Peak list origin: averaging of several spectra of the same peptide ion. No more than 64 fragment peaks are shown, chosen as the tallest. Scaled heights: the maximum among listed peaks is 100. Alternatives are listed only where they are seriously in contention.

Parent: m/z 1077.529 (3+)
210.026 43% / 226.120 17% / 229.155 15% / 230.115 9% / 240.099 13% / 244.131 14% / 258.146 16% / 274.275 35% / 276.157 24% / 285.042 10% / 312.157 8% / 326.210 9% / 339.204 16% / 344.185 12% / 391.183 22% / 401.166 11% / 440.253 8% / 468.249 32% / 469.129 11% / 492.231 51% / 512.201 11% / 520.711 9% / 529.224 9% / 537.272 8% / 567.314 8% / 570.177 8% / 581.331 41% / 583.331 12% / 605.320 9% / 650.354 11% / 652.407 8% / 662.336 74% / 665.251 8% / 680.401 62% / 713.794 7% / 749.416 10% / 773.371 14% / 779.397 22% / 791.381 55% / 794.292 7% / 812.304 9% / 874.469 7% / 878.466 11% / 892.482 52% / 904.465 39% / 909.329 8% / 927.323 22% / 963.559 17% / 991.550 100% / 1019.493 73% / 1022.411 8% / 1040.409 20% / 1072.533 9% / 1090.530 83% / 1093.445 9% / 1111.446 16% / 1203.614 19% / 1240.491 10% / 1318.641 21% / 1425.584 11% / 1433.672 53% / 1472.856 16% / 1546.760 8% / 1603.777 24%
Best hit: LAARGVC[Carbamidomethyl]TLEDLAEQGIDDLADIEGLTDEK, 99%
Chemical formula: C135H224N36O53S; Calculated monoisotopic mass: 3229.5660 Da; Intensity explained: 43%; From protein: Transcription termination/antitermination protein NusA (nusA, P0AFF6); Species: Escherichia coli; Residues whose order the peaks leave open: L1-Q15, E29-K30
Assigned peaks:
210.026 43% unknown / 226.120 17% unknown / 229.155 15% unknown / 230.115 9% unknown / 240.099 13% unknown / 244.131 14% unknown / 258.146 16% y2-H2O+ / 274.275 35% unknown / 276.157 24% y2+ / 285.042 10% unknown / 312.157 8% unknown / 326.210 9% unknown / 339.204 16% unknown / 344.185 12% int TLE / 391.183 22% y3+ / 401.166 11% int GIDD / 440.253 8% unknown / 468.249 32% unknown / 469.129 11% unknown / 492.231 51% y4+ / 512.201 11% unknown / 520.711 9% unknown / 529.224 9% unknown / 537.272 8% unknown / 567.314 8% unknown / 570.177 8% unknown / 581.331 41% unknown / 583.331 12% unknown / 605.320 9% y5+ / 650.354 11% unknown / 652.407 8% unknown / 662.336 74% y6+ / 665.251 8% unknown / 680.401 62% unknown / 713.794 7% unknown / 749.416 10% unknown / 773.371 14% y7-H2O+ / 779.397 22% unknown / 791.381 55% y7+ / 794.292 7% unknown / 812.304 9% unknown / 874.469 7% unknown / 878.466 11% unknown / 892.482 52% unknown / 904.465 39% y8+ / 909.329 8% unknown / 927.323 22% unknown / 963.559 17% unknown / 991.550 100% unknown / 1019.493 73% y9+ / 1022.411 8% unknown / 1040.409 20% unknown / 1072.533 9% unknown / 1090.530 83% y10+ / 1093.445 9% unknown / 1111.446 16% unknown / 1203.614 19% y11+ / 1240.491 10% unknown / 1318.641 21% y12+ / 1425.584 11% unknown / 1433.672 53% y13+ / 1472.856 16% unknown / 1546.760 8% y14+ / 1603.777 24% y15+

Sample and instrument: The sample was sourced from Escherichia coli. Fragmented using HCD.